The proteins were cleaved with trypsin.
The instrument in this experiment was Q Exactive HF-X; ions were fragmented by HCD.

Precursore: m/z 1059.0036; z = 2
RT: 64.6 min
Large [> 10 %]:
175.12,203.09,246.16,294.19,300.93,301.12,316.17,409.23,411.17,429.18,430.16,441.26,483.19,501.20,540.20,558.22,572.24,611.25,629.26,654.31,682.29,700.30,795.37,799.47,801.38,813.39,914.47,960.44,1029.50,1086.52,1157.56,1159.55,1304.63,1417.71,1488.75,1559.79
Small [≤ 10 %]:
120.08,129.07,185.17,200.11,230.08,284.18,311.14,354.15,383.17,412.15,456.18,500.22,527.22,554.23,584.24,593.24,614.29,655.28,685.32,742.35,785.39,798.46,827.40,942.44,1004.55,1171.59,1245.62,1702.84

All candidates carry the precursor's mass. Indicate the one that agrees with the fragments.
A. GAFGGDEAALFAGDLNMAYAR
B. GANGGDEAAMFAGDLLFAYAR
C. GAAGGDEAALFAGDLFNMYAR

C, GAAGGDEAALFAGDLFNMYAR.

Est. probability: 99%
Peak annotations:
| m/z | ion |
|---|---|
| 175.12 | y1 +R |
| 246.16 | y2 +A |
| 409.23 | y3 +Y |
| 654.31 | y5 +NM |
| 801.38 | y6 +F |
| 914.47 | y7 +L |
| 1029.50 | y8 +D |
| 1086.52 | y9 +G |
| 1157.56 | y10 +A |
| 1304.63 | y11 +F |
| 1417.71 | y12 +L |
| 1488.75 | y13 +A |
| 1559.79 | y14 +A |
| 129.07 | b2 +GA |
| 200.11 | b3 +A |
| 429.18 | b6 +GGD |
| 558.22 | b7 +E |
| 629.26 | b8 +A |
| 700.30 | b9 +A |
| 813.39 | b10 +L |
| 960.44 | b11 +F |
| 411.17 | b6-18 |
| 611.25 | b8-18 |
| 682.29 | b9-18 |
| 795.37 | b10-18 |
| 942.44 | b11-18 |
| 785.39 | a10 |
| 230.08 | int GGD |
| 301.12 | int AGGD |
| 120.08 | F immonium |